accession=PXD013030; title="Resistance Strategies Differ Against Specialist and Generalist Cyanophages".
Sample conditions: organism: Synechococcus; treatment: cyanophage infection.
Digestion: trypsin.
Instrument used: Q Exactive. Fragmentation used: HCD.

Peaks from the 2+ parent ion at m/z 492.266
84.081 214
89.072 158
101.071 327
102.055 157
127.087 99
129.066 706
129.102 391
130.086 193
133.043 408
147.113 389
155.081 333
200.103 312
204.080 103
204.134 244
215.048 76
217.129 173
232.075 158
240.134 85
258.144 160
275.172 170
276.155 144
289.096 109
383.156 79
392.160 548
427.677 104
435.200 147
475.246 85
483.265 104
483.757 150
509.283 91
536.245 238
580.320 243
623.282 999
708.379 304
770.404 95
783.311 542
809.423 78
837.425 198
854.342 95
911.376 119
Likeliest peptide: [Carbamidomethyl]-RPPTAQEK - 0.85
Modified residues: carbamidomethylation on the N-terminus | Calculated mass: 982.5196 Da | Backbone bonds with an ion: 5 of 7 | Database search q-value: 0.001 | Precursor neutral mass: 982.517 Da
Peak assignments: y1 at 147.113, y2 at 276.155, y7 at 770.404, b4 at 509.283, b5 at 580.320, b6 at 708.379, b7 at 837.425, y1-H2O at 129.102, y1-NH3 at 130.086, y2-H2O at 258.144, a7 at 809.423, prec-H2O++ at 483.265, prec-NH3++ at 483.757, immonium K-NH3 at 84.081, immonium Q at 101.071, immonium E at 102.055